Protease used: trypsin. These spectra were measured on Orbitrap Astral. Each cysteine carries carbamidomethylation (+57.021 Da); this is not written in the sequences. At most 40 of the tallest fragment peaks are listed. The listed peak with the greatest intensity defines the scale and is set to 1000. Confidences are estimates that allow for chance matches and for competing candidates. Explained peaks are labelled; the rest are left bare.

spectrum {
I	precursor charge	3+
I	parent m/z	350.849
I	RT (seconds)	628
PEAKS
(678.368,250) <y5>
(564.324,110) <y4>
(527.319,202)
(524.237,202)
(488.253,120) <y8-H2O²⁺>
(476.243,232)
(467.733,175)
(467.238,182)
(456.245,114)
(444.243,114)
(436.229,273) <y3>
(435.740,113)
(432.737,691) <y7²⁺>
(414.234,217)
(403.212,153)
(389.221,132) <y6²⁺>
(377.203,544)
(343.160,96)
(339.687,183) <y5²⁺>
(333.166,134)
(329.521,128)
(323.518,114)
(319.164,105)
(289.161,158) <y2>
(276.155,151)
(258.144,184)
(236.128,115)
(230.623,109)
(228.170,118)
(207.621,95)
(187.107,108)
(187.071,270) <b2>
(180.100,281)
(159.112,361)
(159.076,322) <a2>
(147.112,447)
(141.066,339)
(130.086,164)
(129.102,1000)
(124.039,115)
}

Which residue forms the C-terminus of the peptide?
Residue: arginine (R).

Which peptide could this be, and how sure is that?
  GESVNKFNR - almost certain
Further peaks fit a co-eluting peptide: VKADLM[+15.9949]TEK (3+, m/z 350.85): 147.112 is y1, 228.170 is b2, 276.155 is y2, 377.203 is y3, 414.234 is b4, 524.237 is y4, 527.319 is b5